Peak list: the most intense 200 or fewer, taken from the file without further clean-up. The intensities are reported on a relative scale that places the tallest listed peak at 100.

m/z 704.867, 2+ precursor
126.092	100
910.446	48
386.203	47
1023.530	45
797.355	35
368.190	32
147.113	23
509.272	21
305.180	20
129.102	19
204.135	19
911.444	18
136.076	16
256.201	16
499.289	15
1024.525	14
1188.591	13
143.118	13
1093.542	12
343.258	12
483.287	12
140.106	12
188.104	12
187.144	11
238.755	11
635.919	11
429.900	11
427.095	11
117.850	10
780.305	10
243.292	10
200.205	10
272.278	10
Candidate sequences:
1. NTK(ac)IIC(cam)QGFTGK (strong, 95%)
Mods: acetylation on K3 and carbamidomethylation on C6; Chemical formula: C61H101N17O19S; Matched intensity: 71%; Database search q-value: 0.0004; Organism: Mus musculus; Precursor neutral mass: 1407.719 Da; Residues the ladder does not order: N1-K3, C6-Q7, G8-F9
Assigned peaks:
147.113,y1
204.135,y2
305.180,y3
509.272,y5
797.355,y7
910.446,y8
1023.530,y9
386.203,b3
499.289,b4
129.102,y1-18
368.190,b3-18
188.104,a2
126.092,immonium K(ac)-17
143.118,immonium K(ac)
911.444,y8 iso1
1024.525,y9 iso1

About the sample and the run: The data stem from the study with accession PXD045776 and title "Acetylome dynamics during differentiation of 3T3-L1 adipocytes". The sample originates from Mus musculus. The sample: strain: 3T3-L1; material: differentiating adipocyte cells; extract: acetyl-lysine peptide immunoaffinity enrichment. Enzymatic digestion was performed using trypsin. Measurements were performed with Q Exactive HF as the instrument.